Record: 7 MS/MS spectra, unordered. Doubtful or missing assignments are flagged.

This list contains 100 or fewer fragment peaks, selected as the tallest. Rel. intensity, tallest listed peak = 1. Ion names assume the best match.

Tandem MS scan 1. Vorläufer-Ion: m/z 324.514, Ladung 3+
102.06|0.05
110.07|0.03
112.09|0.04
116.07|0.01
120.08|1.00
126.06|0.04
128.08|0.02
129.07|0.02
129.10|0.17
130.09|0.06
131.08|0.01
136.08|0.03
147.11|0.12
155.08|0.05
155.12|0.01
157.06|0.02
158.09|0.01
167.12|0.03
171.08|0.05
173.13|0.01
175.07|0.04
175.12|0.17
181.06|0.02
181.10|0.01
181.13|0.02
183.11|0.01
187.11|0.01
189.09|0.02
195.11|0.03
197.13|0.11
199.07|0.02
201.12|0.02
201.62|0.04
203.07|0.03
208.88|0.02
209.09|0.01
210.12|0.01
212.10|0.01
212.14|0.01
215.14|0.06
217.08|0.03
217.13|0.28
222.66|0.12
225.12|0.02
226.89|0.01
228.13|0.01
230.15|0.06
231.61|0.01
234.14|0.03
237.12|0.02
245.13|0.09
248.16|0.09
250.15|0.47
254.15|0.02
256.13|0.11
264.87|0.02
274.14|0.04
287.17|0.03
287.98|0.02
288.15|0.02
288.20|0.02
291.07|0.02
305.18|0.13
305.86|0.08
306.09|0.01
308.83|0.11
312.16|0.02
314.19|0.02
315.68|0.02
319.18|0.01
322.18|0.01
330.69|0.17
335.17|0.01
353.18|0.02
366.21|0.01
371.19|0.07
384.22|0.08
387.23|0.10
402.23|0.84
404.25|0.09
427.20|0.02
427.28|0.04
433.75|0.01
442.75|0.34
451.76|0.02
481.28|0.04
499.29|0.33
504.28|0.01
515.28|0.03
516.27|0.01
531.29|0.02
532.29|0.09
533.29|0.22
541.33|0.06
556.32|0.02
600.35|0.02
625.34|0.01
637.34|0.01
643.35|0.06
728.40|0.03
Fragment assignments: imm(E) 102.06, imm(R-NH3) 112.09, y1-NH3 158.09, a2 171.08, y1 175.12, b2-H2O 181.06, b2 199.07, y3++ 222.66, b3 312.16, y2-NH3 314.19, y5-NH3++ 322.18, y5++ 330.69, y6++ 387.23, y3-NH3 427.28, y7-H2O++ 433.75, y7++ 442.75, y4-NH3 556.32, y5-NH3 643.35
Proposed peptides:
* SE[Dehydrated]ISELRR, 0.65
* S[Dehydrated]EISELRR, 0.25

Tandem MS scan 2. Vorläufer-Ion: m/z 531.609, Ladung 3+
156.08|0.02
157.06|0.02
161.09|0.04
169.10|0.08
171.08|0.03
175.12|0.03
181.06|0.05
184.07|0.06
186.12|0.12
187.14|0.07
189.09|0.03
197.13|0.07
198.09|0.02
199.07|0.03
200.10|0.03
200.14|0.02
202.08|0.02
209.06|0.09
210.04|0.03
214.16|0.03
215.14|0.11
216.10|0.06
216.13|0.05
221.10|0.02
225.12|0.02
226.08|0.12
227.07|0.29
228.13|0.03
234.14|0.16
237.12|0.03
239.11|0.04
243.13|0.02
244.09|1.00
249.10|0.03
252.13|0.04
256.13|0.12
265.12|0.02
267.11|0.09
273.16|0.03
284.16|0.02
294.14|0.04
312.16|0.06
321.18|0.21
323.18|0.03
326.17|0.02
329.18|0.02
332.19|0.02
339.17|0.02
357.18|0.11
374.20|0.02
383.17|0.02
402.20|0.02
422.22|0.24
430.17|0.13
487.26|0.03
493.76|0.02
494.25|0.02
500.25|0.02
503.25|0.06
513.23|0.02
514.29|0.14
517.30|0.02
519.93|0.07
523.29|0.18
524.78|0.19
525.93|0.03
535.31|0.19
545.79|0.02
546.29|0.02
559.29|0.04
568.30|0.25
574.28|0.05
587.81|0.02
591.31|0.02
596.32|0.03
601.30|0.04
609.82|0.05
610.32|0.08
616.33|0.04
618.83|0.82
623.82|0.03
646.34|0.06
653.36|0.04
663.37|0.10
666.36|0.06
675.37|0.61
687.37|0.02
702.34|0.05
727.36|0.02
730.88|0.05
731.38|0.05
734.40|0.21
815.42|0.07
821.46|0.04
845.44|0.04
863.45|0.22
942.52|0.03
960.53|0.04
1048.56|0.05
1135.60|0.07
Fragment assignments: y3++ 161.09, int. TS-H2O 171.08, int. IT-CO 187.14, int. TS 189.09, int. IT-H2O 197.13, int. AQ 200.10, int. IT 215.14, a2 216.10, y2-H2O 216.13, b2-H2O 226.08, b2-NH3 227.07, y2 234.14, b2 244.09, int. SK[Carbamidomethyl] 273.16, y3 321.18, y6-H2O++ 323.18, a3 329.18, y6++ 332.19, b3-H2O 339.17, b3 357.18, int. TSK[Carbamidomethyl] 374.20, int. SK[Carbamidomethyl]E 402.20, y4 422.22, int. TSK[Carbamidomethyl]E 503.25, y5-H2O 517.30, y9++ 524.78, p-NH3+++ 525.93, y5 535.31, y10-H2O++ 559.29, y10++ 568.30, y11-H2O++ 609.82, y11-NH3++ 610.32, y11++ 618.83, y6-NH3 646.34, y6 663.37, y12-H2O++ 666.36, y12++ 675.37, y13-NH3++ 730.88, y13-NH3++ iso1 731.38, y7 734.40, y8-H2O 845.44, y8 863.45, y9 1048.56, y10 1135.60
Proposed peptides:
* DQITSK[Carbamidomethyl]EAQLTSSK, 0.90
Calculated monoisotopic mass: 1591.8053 Da | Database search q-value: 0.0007 | Order not shown by the fragments: D1-Q2, S13-K14

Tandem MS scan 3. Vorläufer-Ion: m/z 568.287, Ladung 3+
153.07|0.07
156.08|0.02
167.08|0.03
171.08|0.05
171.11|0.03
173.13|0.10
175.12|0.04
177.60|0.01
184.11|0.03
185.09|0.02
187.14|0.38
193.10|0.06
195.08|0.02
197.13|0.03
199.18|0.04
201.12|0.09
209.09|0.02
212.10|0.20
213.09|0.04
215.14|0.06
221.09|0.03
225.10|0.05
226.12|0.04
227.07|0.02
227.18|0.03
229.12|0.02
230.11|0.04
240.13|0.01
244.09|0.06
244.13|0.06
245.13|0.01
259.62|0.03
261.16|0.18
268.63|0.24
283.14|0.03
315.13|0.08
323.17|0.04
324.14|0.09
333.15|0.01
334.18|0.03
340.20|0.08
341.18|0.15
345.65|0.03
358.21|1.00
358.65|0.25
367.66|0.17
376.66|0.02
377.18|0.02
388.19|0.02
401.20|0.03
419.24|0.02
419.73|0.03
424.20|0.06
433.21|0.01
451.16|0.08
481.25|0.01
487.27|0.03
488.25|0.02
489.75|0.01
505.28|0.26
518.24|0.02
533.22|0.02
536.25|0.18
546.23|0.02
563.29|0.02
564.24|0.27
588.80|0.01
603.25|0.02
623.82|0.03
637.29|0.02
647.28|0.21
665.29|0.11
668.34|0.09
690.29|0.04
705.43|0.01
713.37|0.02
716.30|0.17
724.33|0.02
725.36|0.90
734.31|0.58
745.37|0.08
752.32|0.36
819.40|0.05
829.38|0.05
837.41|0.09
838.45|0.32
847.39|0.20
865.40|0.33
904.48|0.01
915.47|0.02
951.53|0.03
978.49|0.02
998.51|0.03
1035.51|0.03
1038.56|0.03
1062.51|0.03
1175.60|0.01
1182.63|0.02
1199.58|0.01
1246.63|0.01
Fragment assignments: int. LG 171.11, int. SL-CO 173.13, int. PN-CO 184.11, int. LT-CO 187.14, int. GY-CO 193.10, int. LT-H2O 197.13, int. LL-CO 199.18, int. SL 201.12, int. PN 212.10, int. LT 215.14, int. GY 221.09, b2 225.10, int. D[Dehydrated]E 227.07, int. LL 227.18, y2-NH3 244.13, int. FP 245.13, y2 261.16, b6-H2O++ 324.14, b6++ 333.15, int. LGY 334.18, y3-H2O 340.20, y3-NH3 341.18, y3 358.21, b7-H2O++ 367.66, b7++ 376.66, y7++ 419.73, b8-H2O++ 424.20, b8++ 433.21, b4 451.16, y4-H2O 487.27, y4-NH3 488.25, b9++ 489.75, y4 505.28, a5 536.25, b5-H2O 546.23, b5 564.24, a6 637.29, b6-H2O 647.28, b6 665.29, y5 668.34, a7 724.33, y6 725.36, b7-H2O 734.31, b7 752.32, a8 837.41, y7 838.45, b8-H2O 847.39, b8 865.40, y8 951.53, b9 978.49, b10 1035.51, y9 1038.56
Proposed peptides:
* HSD[Dehydrated]ELTSLLGYFPNK, 0.50
* HSDE[Dehydrated]LTSLLGYFPNK, 0.40

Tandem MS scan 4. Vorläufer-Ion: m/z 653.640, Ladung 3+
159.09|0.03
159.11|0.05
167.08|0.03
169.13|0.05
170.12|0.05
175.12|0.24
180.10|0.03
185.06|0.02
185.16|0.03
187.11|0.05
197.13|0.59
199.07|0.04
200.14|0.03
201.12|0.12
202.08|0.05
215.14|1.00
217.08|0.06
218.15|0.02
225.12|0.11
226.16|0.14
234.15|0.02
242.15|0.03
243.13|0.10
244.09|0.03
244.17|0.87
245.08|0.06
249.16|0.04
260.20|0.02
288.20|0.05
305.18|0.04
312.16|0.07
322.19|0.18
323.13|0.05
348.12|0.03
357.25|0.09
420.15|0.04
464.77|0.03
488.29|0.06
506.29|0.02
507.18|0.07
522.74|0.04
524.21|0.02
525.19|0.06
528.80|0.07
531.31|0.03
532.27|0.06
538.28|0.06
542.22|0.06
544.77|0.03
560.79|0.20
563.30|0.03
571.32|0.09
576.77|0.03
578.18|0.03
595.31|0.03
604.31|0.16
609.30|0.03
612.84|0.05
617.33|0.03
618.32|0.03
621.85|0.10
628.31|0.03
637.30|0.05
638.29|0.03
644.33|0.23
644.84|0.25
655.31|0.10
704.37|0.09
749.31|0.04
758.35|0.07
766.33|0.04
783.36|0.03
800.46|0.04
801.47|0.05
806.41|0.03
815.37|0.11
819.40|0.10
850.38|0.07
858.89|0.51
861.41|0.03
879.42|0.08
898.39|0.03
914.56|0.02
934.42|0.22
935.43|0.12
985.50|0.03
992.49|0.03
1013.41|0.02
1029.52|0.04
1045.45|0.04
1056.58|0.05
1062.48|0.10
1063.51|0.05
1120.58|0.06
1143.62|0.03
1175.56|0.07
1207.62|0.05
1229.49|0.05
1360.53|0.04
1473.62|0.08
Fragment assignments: int. SE-H2O 199.07, int. IS 201.12, int. SN 202.08, a2 215.14, int. SE 217.08, b2-H2O 225.12, y2-H2O 226.16, int. LQ 242.15, b2 243.13, int. QD 244.09, y2 244.17, b3-H2O 312.16, int. SEM 348.12, y3 357.25, y4 488.29, y9-H2O++ 522.74, y5 617.33, y6 704.37, y13++ 758.35, b7-H2O 766.33, y14++ 815.37, y7 819.40, y15-NH3++ 850.38, y15++ 858.89, b8-H2O 879.42, b16-NH3++ 898.39, y8 934.42, y9-NH3 1045.45, y9 1062.48, y10 1175.56
Proposed peptides:
* EISNN[Ammonia-loss]DKLQDDSEMLPK, 0.70

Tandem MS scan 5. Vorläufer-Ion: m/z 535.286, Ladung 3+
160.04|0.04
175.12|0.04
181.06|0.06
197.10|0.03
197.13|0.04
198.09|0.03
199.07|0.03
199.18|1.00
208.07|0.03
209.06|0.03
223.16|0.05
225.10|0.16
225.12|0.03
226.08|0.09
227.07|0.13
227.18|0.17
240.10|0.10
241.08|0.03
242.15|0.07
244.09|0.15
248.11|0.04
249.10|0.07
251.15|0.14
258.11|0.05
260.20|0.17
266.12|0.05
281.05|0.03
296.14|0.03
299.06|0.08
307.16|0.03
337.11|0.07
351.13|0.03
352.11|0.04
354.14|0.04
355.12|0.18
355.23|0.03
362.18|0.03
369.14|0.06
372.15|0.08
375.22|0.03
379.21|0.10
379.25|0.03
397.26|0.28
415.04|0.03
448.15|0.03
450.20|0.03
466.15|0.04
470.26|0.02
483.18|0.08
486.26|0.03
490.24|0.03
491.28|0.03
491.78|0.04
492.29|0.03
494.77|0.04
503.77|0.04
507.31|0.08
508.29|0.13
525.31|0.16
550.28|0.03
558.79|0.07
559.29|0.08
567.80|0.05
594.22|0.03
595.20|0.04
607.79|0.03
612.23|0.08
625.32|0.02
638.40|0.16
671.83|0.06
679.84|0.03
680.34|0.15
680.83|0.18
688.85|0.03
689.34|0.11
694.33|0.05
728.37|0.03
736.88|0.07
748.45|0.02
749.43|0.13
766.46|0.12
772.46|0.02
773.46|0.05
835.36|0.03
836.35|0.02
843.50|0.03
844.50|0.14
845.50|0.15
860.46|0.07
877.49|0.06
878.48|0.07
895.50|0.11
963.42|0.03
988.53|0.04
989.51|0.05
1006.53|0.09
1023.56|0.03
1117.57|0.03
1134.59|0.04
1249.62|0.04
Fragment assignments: none made
Proposed peptides: no peptide assigned

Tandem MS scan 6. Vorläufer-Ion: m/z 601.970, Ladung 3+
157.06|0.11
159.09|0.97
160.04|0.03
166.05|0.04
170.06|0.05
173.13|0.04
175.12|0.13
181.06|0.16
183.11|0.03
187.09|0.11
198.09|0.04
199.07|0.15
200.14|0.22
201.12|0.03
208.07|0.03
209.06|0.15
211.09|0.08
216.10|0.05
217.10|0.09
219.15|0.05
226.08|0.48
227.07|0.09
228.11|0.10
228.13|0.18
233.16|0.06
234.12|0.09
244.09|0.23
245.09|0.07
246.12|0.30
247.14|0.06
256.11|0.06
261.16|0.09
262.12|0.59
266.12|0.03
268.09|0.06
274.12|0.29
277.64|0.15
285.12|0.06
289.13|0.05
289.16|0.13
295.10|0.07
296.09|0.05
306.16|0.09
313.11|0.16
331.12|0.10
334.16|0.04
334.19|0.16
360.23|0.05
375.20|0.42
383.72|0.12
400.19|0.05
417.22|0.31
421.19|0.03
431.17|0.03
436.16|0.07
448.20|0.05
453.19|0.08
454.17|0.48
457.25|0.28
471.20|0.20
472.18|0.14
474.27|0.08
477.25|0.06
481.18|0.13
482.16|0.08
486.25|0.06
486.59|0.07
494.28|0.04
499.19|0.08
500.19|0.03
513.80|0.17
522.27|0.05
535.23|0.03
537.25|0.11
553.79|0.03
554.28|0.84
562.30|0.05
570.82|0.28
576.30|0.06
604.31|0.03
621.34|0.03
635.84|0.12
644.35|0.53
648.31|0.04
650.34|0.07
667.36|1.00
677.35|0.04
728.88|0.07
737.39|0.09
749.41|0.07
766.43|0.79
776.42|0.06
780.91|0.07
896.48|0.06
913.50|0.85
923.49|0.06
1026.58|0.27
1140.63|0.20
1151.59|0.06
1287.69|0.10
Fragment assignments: imm(W) 159.09, y1 175.12, int. NL-CO 200.14, a2 216.10, int. FV-CO 219.15, b2-H2O 226.08, b2-NH3 227.07, int. NL 228.13, int. LF-CO 233.16, int. FN-CO 234.12, b2 244.09, int. SW-CO 246.12, int. FV 247.14, int. SW-H2O 256.11, int. LF 261.16, int. FN 262.12, int. HQ 266.12, int. SW 274.12, y4++ 277.64, y2 289.16, int. WF-CO 306.16, b3-H2O 313.11, b3 331.12, int. WF 334.16, y5++ 334.19, int. LFV 360.23, y6-NH3++ 375.20, y6++ 383.72, y3-NH3 400.19, y3 417.22, int. SWF 421.19, int. WFN 448.20, y7++ 457.25, int. NLFV 474.27, b4-H2O 499.19, y8++ 513.80, int. FNLF 522.27, int. NSWF 535.23, y4-NH3 537.25, y4 554.28, y9-NH3++ 562.30, y9++ 570.82, y10-NH3++ 635.84, y10++ 644.35, y5-NH3 650.34, y5 667.36, y11-NH3++ 728.88, y11++ 737.39, y6-NH3 749.41, y6 766.43, y12++ 780.91, y7-NH3 896.48, y7 913.50, y8 1026.58, y9 1140.63, y10 1287.69
Proposed peptides:
* ENSWFNLFVIHQNR, 0.99
Calculated monoisotopic mass: 1802.8853 Da | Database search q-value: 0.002 | Order not shown by the fragments: E1-N2

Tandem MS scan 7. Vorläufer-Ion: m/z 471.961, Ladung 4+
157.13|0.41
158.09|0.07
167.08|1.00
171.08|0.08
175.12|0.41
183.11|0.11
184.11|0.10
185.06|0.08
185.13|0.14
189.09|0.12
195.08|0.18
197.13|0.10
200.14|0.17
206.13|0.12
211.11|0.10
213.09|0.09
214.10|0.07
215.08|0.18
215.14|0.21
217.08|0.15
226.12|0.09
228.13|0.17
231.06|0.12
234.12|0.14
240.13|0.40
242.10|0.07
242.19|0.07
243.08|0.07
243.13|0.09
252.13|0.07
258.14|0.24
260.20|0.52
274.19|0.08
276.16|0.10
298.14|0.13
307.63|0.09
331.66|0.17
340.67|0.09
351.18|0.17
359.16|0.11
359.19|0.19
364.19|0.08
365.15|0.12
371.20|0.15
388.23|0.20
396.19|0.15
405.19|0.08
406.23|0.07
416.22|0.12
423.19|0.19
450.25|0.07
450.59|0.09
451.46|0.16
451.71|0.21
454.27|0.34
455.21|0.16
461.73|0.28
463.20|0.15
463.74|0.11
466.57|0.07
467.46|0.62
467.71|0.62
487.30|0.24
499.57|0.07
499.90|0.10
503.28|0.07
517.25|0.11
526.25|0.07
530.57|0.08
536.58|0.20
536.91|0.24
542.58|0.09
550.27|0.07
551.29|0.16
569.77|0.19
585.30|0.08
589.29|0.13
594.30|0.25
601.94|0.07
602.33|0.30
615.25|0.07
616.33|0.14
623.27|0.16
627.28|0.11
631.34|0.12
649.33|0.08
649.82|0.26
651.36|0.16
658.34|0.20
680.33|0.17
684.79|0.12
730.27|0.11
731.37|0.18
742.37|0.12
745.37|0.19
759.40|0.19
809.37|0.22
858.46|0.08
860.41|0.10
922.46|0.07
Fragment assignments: b2-H2O 242.10, b2-NH3 243.08, y2-H2O 258.14, y2 276.16, b5-H2O++ 307.63, y5-H2O++ 331.66, y5++ 340.67, int. KDN[Deamidated] 359.16, y3-CH4SO 359.19, b6-H2O++ 365.15, y6-H2O++ 396.19, y6++ 405.19, y3 423.19, y7++ 461.73, p-H2O++++ 467.46, p-NH3++++ 467.71, y12+++ 499.57, y12+++ iso1 499.90, b4 517.25, y8++ 526.25, y13+++ 542.58, y4 551.29, y9++ 569.77, b5-NH3 615.25, y5-CH4SO 616.33, y10++ 627.28, y5 680.33, y11++ 684.79, b6-NH3 730.27, y6-CH4SO 745.37, y6 809.37, y7-CH4SO 858.46, y7 922.46
Proposed peptides:
* QMEKDN[Deamidated]SELEEKM[Oxidation]EK, 0.98
Calculated monoisotopic mass: 1883.8129 Da | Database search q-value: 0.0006 | Order not shown by the fragments: Q1-M2, E14-K15

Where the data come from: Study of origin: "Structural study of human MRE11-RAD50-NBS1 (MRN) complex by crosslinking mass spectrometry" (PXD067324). Sampled organism(s): Homo sapiens. Crosslinking mass spectrometry of purified recombinant human MRE11-RAD50-NBS1 (MRN) complex bound to DNA in the presence of ATM, to support cryo-EM structural models of DNA end sensing. One crosslinked gel sample was injected twice with two stepped collision energy settings. MRN (Expi293F) with 80 bp dsDNA, ATP and ATM crosslinked with BS3, SDS-PAGE, in-gel trypsin digestion, C18 StageTips; EASY-nLC 1200 55 cm C18 column, Orbitrap Exploris 480 DDA top10, stepped HCD; xiSEARCH crosslink search. Digestion enzyme: trypsin. The peptides were measured on Orbitrap Exploris 480. Charge deconvolution was applied to those fragments whose charge was readable.